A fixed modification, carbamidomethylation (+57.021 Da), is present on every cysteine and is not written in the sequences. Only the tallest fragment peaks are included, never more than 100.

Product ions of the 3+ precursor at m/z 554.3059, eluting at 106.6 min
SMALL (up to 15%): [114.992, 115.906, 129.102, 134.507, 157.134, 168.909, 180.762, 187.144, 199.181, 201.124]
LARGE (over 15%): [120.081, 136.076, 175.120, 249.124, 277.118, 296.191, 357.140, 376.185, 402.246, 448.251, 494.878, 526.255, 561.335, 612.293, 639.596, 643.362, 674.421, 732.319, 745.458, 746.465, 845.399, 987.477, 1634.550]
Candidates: {"FEVPSGDLAALLSSVR": 0.99}
PTMs: none; Formula: C74H121N19O24; Theoretical neutral mass: 1659.8832 Da; Mass error: +7.6 ppm; Protein's organism: Mus musculus; Residues whose order the peaks leave open: F1-E2, P4-D7, S13-V15
Peak identities: [(175.120, "y1"), (448.251, "y4"), (561.335, "y5"), (674.421, "y6"), (745.458, "y7"), (643.362, "y13 2+"), (277.118, "b2"), (376.185, "b3"), (732.319, "b7"), (845.399, "b8"), (987.477, "b10"), (249.124, "a2"), (201.124, "int. LS"), (357.140, "int. PSGD"), (120.081, "immonium F")]

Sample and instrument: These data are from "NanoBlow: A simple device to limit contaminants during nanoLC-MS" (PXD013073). Sample organism: Mus musculus. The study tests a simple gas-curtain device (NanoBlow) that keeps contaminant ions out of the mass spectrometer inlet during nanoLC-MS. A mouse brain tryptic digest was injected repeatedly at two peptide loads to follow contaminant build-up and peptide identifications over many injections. Sample conditions: material: brain tryptic digest; dose: 100 ng peptide injected. Proteins were cut into peptides with trypsin. For these measurements the instrument was Q Exactive and fragmentation was done by HCD.